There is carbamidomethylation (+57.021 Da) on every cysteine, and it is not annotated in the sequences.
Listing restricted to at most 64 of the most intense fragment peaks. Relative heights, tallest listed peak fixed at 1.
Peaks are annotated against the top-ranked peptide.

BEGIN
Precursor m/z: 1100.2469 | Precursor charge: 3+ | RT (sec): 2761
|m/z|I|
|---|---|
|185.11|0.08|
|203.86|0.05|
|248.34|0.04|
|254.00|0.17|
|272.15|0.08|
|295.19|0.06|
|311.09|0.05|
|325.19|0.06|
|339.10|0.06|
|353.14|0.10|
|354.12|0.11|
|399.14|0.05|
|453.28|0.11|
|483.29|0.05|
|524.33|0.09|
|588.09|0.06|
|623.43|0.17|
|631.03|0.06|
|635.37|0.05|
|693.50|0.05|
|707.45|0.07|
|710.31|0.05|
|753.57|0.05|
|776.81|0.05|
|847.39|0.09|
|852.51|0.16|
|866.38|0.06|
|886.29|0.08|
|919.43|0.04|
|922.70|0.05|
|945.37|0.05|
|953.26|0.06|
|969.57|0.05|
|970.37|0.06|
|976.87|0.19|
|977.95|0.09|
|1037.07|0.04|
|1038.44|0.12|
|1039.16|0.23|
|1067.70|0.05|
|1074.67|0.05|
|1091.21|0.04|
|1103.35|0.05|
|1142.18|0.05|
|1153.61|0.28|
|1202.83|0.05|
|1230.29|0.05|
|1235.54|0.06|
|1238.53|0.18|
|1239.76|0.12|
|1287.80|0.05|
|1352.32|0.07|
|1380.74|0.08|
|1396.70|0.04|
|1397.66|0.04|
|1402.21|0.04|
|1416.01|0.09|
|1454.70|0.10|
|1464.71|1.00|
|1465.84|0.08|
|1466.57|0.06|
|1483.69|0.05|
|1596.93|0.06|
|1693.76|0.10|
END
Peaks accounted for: 185.11 b2 | 272.15 b3 | 353.14 b4-H2O | 399.14 y3 | 635.37 b8-H2O | 847.39 y17^2+ | 976.87 y33^3+ | 1039.16 y22^2+ or y35^3+ | 1074.67 y23^2+ | 1153.61 y25^2+ | 1238.53 y27^2+ | 1352.32 y30^2+ | 1416.01 y32^2+ | 1454.70 y14 | 1464.71 y33^2+ | 1596.93 y16 | 1693.76 y17
ID: LASVPAGGAVAVSAAPGSAAPAAGSAPAAAEEK[Label:13C(6)15N(2)]K[Label:13C(6)15N(2)]DEK[Label:13C(6)15N(2)], almost certain, 99%
Mods: a heavy SILAC label on K33, a heavy SILAC label on K34 and a heavy SILAC label on K37; Backbone bonds with an ion: 12 of 36; Source protein: Large ribosomal subunit protein P2 (RPLP2, P05387); Location: 62-98; Protein's organism: Homo sapiens; Observed mass: 3297.719 Da; Order not fixed by the main ion series: L1-A2, A6-G7, G8-V10, A11-V12, S13-A14, A15-A20, G24-K34, D35-K37

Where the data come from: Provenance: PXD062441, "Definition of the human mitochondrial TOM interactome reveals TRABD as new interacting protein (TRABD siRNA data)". Species sampled: Homo sapiens. Recorded for this sample: strain: HEK293 Flp-In T-REx; material: whole cell lysate; medium: SILAC DMEM high glucose with 10% dialyzed FBS; time: 72 h after siRNA transfection; silac mix: TRABD siRNA versus non-targeting siRNA. The proteins were cleaved with trypsin. Tandem mass spectra were obtained on Orbitrap Ascend by means of HCD fragmentation. Fragment masses are of low resolution, good to about 0.5 m/z.